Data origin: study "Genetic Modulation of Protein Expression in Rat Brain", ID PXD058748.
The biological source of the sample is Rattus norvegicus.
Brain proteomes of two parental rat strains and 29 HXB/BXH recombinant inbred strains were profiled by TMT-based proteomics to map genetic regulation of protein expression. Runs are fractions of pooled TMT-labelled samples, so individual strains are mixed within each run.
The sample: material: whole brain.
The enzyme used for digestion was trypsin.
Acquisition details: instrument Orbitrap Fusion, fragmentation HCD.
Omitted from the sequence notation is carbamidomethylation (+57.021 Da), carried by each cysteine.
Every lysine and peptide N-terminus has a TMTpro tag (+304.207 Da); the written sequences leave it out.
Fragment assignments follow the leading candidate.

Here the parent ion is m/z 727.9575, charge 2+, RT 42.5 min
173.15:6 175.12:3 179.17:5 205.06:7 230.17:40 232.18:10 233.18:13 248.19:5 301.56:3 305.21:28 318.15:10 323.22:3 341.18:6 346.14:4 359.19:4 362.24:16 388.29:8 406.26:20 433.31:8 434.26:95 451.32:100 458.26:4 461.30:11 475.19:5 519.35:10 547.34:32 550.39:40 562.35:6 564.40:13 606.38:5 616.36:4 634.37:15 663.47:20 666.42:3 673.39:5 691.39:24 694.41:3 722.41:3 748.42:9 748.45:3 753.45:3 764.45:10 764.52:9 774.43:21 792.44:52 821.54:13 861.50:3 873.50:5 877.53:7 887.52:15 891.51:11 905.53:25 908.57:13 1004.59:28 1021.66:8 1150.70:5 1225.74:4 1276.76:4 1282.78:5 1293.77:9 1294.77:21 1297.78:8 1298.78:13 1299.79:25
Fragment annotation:
y1 451.32
y2 550.39
y3 663.47
y4 764.52
y5 821.54
y6 908.57
y7 1021.66
b1 434.26
b2 547.34
b3 634.37
b4 691.39
b5 792.44
b6 905.53
b7 1004.59
y1-H2O 433.31
b3-H2O 616.36
b4-H2O 673.39
b5-H2O 774.43
b6-H2O 887.52
a1 406.26
a2 519.35
a3 606.38
a5 764.45
a6 877.53
internal-ISGT 359.19
cleaved tag 305.21
Leading candidate: EISGTIVK
Confidence: 99%
Next best: none close
PTMs: only the fixed ones
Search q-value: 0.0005
Protein match: NACHT and WD repeat domain containing 2 (Nwd2, A0A0G2JZT1)
Position in protein: 1284-1291
Species: Rattus norvegicus